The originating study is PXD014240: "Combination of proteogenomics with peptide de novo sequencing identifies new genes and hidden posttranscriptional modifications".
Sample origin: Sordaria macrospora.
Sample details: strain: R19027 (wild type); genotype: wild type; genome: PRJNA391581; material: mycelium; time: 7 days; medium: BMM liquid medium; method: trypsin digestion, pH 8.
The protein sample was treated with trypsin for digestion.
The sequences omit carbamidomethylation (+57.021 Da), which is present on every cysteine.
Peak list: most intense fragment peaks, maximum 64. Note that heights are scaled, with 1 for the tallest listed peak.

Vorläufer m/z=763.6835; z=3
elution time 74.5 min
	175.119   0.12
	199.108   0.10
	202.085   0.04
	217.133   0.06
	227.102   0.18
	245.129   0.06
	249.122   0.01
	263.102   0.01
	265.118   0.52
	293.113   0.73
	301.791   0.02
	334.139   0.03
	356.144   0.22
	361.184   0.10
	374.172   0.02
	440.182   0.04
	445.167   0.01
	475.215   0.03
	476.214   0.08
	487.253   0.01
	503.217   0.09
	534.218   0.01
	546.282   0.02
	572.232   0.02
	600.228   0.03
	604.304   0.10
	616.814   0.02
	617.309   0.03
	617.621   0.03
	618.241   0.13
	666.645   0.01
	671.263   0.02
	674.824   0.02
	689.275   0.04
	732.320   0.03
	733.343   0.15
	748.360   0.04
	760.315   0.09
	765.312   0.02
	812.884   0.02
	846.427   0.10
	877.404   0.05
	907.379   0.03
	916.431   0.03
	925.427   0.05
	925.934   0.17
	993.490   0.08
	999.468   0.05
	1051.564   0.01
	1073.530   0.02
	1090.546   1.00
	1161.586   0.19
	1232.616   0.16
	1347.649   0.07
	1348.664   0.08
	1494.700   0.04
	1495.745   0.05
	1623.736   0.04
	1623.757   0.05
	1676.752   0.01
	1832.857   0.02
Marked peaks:
m/z 175.119: y1 +R
m/z 361.184: y3 +AD
m/z 476.214: y4 +D
m/z 604.304: y5 +K
m/z 733.343: y6 +E
m/z 846.427: y7 +L
m/z 993.490: y8 +F
m/z 1090.546: y9 +P
m/z 1161.586: y10 +A
m/z 1232.616: y11 +A
m/z 616.814: y11 2+
m/z 1347.649: y12 +D
m/z 1494.700: y13 +F
m/z 1623.757: y14 +E
m/z 925.427: y16 2+ +PE
m/z 293.113: b2 +YE
m/z 440.182: b3 +F
m/z 1073.530: y9-NH3
m/z 916.431: y16-H2O 2+
m/z 265.118: a2
m/z 199.108: PE-CO internal
m/z 217.133: FP-CO internal
m/z 227.102: PE internal
m/z 245.129: FP internal
m/z 263.102: FD internal
m/z 334.139: FDA internal
m/z 356.144: PEE internal
m/z 374.172: EFP internal
m/z 487.253: PFLE internal
m/z 618.241: PEEFD internal
m/z 689.275: PEEFDA internal
Peptide matches:
  YEFPEEFDAAPFLEKDADR (99%)
Modified residues: none; Chemical formula: C105H145N23O35; Precursor error: +0.6 ppm; Explained intensity: 80%; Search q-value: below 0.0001; Taxon: Sordaria macrospora; Measured neutral mass: 2288.029 Da; Residues the ladder does not order: Y1-E2, P4-E5, A17-D18